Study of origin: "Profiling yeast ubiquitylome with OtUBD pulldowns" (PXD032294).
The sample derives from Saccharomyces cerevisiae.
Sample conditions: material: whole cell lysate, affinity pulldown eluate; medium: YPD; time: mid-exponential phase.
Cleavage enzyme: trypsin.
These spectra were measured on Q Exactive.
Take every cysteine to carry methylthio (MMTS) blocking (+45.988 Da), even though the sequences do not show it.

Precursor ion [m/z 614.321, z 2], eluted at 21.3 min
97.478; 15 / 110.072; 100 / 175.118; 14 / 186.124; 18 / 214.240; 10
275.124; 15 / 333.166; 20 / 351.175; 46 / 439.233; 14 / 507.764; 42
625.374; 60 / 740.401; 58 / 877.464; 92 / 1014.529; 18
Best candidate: NVHHDHVLTR
P(correct): 99%
Modifications: none
Chemical formula: C52H82N20O15
Intensity explained: 95%
Cleavages seen: 5 of 9
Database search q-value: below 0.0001
Protein: Sterol esterase 1 (YEH1, Q07804)
Organism: Saccharomyces cerevisiae
Precursor neutral mass: 1226.627 Da
Matched peaks:
| m/z | ion |
|---|---|
| 175.118 | y1 |
| 625.374 | y5 |
| 740.401 | y6 |
| 877.464 | y7 |
| 439.233 | y7(2+) |
| 1014.529 | y8 |
| 507.764 | y8(2+) |
| 351.175 | b3 |
| 333.166 | b3-H2O |
| 186.124 | a2 |
| 275.124 | HH internal |
| 110.072 | H immonium |